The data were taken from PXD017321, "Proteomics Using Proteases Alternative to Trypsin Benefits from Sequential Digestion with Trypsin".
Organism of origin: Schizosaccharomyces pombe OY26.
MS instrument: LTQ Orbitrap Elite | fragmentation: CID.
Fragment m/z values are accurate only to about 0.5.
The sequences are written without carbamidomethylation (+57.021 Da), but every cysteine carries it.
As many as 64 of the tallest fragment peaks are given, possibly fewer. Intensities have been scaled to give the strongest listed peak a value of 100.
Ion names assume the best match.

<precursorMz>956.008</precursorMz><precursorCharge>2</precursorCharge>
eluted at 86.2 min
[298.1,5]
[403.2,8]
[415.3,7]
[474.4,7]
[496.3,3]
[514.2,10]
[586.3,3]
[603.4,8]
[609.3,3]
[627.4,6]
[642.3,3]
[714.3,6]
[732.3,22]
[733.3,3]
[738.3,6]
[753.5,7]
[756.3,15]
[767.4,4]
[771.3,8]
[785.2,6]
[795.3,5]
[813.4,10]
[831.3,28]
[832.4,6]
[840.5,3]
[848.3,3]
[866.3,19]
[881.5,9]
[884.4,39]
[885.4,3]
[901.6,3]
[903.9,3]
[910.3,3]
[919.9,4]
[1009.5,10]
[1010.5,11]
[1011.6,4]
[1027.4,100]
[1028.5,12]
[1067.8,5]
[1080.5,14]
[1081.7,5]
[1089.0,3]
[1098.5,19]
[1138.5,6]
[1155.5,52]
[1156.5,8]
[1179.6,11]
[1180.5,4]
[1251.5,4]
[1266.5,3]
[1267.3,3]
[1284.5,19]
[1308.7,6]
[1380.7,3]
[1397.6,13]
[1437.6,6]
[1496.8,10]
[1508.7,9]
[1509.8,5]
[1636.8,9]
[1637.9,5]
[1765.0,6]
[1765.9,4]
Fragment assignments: [(403.2, "y(3) +KQQ"), (603.4, "y(5) +EA"), (732.3, "y(6) +E"), (831.3, "y(7) +V"), (1027.4, "y(9) +PV"), (1098.5, "y(10) +A"), (1155.5, "y(11) +G"), (1284.5, "y(12) +E"), (1397.6, "y(13) +I"), (1496.8, "y(14) +V"), (514.2, "b(5)"), (627.4, "b(6) +I"), (756.3, "b(7) +E"), (813.4, "b(8) +G"), (884.4, "b(9) +A"), (1080.5, "b(11) +PV"), (1179.6, "b(12) +V"), (1308.7, "b(13) +E"), (1437.6, "b(14) +E"), (1508.7, "b(15) +A"), (1636.8, "b(16) +K"), (1765.0, "b(17) +Q"), (586.3, "y(5)-17"), (714.3, "y(6)-18"), (1009.5, "y(9)-18"), (1010.5, "y(9)-17"), (1138.5, "y(11)-17"), (1266.5, "y(12)-18"), (298.1, "b(3)-18"), (496.3, "b(5)-18"), (609.3, "b(6)-18"), (738.3, "b(7)-18"), (795.3, "b(8)-18"), (866.3, "b(9)-18"), (733.3, "y(6)+i"), (832.4, "y(7)+i"), (885.4, "b(9)+i"), (1011.6, "y(9)-17+i"), (1028.5, "y(9)+i"), (1081.7, "b(11)+i"), (1156.5, "y(11)+i"), (1180.5, "b(12)+i"), (1509.8, "b(15)+i"), (1637.9, "b(16)+i"), (1765.9, "b(17)+i")]
What it could be:
1) DTVVVIEGAPVVEEAKQQ 99%
Elemental formula: C83H139N21O30
Calculated monoisotopic mass: 1909.9997 Da
Share of listed intensity explained: 86%
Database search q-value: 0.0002
From protein: Eukaryotic translation initiation factor 3 subunit B (SPAC25G10.08, Q10425)
Protein positions: 38-55
Species: Schizosaccharomyces pombe